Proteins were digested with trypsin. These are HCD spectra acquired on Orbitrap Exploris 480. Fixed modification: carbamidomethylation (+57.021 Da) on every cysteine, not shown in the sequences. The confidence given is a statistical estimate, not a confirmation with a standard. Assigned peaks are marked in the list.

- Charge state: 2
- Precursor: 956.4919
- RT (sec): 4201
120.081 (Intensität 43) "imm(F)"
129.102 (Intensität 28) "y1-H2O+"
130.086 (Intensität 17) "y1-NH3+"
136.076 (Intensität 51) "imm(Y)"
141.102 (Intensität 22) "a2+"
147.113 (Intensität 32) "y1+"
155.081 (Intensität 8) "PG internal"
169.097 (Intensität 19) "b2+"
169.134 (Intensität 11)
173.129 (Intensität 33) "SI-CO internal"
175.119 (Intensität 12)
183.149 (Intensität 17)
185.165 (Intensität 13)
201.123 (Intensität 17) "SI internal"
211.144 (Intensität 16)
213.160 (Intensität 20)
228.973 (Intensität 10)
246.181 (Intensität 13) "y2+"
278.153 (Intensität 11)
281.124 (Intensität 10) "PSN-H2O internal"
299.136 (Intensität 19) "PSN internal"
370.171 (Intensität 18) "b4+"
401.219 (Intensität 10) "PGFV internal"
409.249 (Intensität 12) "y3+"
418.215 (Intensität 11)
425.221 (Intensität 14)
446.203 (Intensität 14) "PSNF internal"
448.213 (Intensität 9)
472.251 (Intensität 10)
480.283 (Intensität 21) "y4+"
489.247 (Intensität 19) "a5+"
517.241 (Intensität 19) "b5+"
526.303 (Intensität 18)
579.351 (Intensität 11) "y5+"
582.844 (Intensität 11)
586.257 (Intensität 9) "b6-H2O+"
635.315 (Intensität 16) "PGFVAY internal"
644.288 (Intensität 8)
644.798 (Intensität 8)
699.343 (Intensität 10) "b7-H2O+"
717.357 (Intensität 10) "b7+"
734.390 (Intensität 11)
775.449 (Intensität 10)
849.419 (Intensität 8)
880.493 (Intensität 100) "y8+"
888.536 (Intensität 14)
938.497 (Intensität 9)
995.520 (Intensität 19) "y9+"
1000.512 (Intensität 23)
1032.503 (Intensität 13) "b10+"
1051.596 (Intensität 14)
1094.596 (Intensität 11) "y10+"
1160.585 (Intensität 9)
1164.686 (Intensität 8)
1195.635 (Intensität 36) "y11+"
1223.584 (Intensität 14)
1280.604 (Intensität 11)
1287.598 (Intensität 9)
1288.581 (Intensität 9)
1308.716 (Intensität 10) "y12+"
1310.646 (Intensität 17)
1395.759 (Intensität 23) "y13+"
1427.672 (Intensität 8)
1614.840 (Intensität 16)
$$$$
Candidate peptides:
* APSNFSITVDPGFVAYVK [0.99]
Modifications: none | Theoretical neutral mass: 1910.9778 Da | Mass error: -4.5 ppm | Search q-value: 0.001 | Observed mass: 1910.969 Da | Termini: one end was not made by the enzyme | Residues the ladder does not order: A1-P2, S3-N4, P11-F13